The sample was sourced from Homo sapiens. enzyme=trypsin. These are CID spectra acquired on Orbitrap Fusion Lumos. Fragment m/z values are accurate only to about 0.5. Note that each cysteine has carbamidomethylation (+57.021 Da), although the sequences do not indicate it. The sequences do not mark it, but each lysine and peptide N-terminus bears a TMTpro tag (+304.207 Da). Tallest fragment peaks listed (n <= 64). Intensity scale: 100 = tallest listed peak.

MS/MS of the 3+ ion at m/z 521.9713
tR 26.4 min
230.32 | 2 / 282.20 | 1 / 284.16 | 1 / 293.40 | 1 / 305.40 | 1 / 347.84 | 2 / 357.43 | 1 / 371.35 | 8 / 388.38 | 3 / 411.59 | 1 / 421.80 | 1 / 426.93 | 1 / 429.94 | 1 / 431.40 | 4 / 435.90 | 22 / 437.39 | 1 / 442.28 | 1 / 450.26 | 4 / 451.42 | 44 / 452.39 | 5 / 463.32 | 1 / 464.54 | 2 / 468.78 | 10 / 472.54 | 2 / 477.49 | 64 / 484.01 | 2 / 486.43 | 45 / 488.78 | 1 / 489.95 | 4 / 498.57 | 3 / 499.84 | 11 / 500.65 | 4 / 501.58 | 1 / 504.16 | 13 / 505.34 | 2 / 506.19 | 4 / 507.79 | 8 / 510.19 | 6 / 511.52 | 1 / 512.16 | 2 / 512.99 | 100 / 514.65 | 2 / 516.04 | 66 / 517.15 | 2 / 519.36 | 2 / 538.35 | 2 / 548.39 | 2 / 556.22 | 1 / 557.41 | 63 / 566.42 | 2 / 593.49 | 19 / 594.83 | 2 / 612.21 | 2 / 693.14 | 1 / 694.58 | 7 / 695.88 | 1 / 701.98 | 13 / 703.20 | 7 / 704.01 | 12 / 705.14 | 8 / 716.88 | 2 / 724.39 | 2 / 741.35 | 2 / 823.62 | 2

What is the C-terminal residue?
Lysine, K.

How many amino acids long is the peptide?
A total of 9 residues.

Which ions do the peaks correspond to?
451.42 y1 +K | 593.49 y3 +AA | 694.58 y4 +T | 347.84 y4²⁺ | 741.35 b4 | 371.35 b4²⁺ | 435.90 b5²⁺ +E | 486.43 b6²⁺ +T | 557.41 b8²⁺ +AA | 512.99 b7-H2O²⁺ | 516.04 p-H2O³⁺ | 452.39 y1 13C

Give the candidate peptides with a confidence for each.
HGLEETAAK [95%]